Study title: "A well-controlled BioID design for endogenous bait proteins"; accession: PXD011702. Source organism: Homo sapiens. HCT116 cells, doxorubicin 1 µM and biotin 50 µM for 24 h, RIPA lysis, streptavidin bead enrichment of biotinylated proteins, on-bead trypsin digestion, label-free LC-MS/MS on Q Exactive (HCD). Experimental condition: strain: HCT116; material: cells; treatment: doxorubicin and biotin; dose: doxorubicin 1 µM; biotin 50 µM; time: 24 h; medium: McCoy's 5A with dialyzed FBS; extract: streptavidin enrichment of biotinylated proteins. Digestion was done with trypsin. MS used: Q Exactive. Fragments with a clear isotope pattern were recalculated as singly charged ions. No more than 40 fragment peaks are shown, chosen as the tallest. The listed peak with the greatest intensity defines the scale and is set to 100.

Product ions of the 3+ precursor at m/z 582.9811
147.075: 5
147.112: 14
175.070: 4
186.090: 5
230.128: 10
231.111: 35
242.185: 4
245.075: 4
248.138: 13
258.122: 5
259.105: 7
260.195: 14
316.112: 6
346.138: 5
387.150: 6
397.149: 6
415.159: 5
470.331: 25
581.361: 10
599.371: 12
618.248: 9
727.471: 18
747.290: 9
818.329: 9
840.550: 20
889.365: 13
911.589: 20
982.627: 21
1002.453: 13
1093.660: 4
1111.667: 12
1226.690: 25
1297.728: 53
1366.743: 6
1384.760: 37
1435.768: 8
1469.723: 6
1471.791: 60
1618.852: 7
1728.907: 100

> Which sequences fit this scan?
QFSSADEAALKEPIIK
Certainty: near certain

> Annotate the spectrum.
y14+ = 1471.791, y12+ = 1297.728, y13+ = 1384.760, y11+ = 1226.690, y4+ = 470.331, y9+ = 982.627, y7+ = 840.550, y8+ = 911.589, y6+ = 727.471, y1+ = 147.112, y2+ = 260.195, b9-H2O+ = 889.365, b10-H2O+ = 1002.453, a2+ = 248.138, y5+ = 599.371, y10+ = 1111.667, y5-H2O+ = 581.361, b7-H2O+ = 747.290, b6-H2O+ = 618.248, b8-H2O+ = 818.329, b2-NH3+ = 259.105, y15+ = 1618.852, int(ADEA) = 387.150, y13-H2O+ = 1366.743, int(ADE) = 316.112, b14-H2O+ = 1469.723, b3-NH3+ = 346.138, int(SS-CO) = 147.075, b2-H2O+ = 258.122, y10-H2O+ = 1093.660, int(DE) = 245.075, y2-H2O+ = 242.185, int(SS) = 175.070

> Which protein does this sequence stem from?
Methylcrotonoyl-CoA carboxylase beta chain, mitochondrial (MCCC2, Q9HCC0), residues 496 to 511.